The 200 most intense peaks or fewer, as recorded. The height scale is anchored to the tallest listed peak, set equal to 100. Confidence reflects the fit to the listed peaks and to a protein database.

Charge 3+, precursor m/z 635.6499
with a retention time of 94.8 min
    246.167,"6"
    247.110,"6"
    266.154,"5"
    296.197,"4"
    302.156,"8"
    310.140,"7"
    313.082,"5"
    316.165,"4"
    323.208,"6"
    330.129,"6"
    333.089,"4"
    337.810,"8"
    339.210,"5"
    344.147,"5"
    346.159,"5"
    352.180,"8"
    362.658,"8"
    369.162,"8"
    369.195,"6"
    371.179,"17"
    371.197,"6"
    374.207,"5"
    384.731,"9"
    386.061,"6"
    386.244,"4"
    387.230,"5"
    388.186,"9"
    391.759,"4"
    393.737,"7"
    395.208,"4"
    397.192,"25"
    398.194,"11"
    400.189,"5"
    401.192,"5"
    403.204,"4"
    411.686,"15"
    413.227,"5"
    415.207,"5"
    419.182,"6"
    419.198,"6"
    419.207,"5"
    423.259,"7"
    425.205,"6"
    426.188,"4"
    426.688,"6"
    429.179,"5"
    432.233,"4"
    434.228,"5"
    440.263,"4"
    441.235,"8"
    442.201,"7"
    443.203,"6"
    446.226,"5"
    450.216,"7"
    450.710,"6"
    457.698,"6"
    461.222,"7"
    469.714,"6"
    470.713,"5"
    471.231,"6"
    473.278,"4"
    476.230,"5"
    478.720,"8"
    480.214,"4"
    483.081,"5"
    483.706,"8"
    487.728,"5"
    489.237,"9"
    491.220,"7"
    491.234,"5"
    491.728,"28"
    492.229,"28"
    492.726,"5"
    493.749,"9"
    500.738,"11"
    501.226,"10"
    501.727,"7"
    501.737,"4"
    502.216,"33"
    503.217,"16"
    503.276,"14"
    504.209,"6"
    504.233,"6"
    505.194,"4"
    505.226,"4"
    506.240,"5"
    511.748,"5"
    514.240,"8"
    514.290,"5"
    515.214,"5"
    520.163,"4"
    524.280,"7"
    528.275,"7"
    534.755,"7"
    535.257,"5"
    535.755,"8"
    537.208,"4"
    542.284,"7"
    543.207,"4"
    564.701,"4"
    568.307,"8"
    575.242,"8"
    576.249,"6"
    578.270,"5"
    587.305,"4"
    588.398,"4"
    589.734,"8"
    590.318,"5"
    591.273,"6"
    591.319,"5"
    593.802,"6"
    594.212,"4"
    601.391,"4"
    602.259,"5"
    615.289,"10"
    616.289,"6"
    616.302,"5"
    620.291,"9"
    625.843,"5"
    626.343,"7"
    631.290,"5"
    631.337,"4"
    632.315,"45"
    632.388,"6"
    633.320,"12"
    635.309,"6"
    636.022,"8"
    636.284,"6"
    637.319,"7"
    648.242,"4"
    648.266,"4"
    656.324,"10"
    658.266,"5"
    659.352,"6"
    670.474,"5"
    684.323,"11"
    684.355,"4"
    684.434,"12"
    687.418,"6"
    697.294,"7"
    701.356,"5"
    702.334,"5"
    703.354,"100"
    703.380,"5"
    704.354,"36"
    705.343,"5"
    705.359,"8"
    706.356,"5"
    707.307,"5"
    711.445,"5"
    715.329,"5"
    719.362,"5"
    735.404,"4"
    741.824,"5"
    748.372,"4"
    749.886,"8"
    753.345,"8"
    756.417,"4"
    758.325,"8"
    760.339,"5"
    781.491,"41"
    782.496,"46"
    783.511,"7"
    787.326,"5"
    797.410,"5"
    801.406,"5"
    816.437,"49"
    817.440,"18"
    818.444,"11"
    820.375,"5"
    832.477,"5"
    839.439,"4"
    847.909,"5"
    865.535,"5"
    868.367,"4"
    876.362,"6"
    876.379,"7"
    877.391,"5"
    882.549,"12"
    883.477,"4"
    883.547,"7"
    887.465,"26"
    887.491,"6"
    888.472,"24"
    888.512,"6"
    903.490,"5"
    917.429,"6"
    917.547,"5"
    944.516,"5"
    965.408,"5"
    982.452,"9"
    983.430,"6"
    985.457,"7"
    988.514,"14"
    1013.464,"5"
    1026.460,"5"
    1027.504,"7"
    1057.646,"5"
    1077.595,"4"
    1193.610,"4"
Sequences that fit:
* [+26.0157]-AVC[+71.0371]MLSNTTAIAEAWAR 0.85
PTMs: an acetaldehyde adduct on the N-terminus and propionamide on C3
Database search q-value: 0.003
Annotation: 432.233 is y3, 503.276 is y4, 632.315 is y5, 703.354 is y6, 352.180 is y6(2+), 816.437 is y7, 887.465 is y8, 988.514 is y9, 371.179 is b3, 502.216 is b4, 615.289 is b5, 702.334 is b6, 917.429 is b8, 415.207 is y3-17, 593.802 is y11-17(2+), 637.319 is y12-17(2+), 684.323 is b6-18, 587.305 is a5, 388.186 is int(NTTA), 419.182 is int(C[+71.0371]ML), 503.217 is b4 13C, 616.289 is b5 13C, 633.320 is y5 13C, 704.354 is y6 13C, 705.359 is y6 13C2, 817.440 is y7 13C, 818.444 is y7 13C2, 888.472 is y8 13C

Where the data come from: This sample is of Homo sapiens origin. Experimental condition: material: cerebral cortex; clinical group: chronic traumatic encephalopathy; extract: sarkosyl-insoluble fraction. The peptides result from digestion with trypsin. Acquired on timsTOF Pro.